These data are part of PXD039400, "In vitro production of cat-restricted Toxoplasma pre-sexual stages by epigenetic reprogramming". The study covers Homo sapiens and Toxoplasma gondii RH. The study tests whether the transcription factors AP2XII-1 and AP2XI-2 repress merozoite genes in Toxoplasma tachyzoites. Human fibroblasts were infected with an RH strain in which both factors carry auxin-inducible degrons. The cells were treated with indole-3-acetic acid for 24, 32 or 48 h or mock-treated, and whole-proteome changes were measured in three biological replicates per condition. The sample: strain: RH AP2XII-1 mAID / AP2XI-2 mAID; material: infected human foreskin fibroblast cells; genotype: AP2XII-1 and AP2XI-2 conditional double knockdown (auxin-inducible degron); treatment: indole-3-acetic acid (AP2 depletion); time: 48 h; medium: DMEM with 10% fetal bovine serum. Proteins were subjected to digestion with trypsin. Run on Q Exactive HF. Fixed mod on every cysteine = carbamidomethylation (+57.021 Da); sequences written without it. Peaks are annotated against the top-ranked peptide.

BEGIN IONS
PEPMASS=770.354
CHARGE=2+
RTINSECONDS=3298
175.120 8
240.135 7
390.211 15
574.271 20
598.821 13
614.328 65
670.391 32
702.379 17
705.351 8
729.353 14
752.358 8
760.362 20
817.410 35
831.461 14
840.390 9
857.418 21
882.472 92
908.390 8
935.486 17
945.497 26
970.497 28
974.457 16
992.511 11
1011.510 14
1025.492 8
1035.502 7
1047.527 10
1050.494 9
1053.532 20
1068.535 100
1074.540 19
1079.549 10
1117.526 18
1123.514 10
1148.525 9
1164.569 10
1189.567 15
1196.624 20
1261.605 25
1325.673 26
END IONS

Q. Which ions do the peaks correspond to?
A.
| m/z | ion |
|---|---|
| 175.120 | y1 +R |
| 614.328 | y5 |
| 729.353 | y6 +D |
| 857.418 | y7 +Q |
| 970.497 | y8 +L |
| 1117.526 | y9 +M(ox) |
| 840.390 | y7-NH3 |
| 1053.532 | y9-CH4SO |

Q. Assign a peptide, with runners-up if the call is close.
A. MYQM(ox)LQDPNVER
Chance of being right: 98%
Competing matches: n/a
Probably co-isolated: LVEKGEPDGVLPER, charge 2, m/z 769.42; its peaks: y6 670.391, y8 882.472, y9 1011.510, y10 1068.535, y11 1196.624, y12 1325.673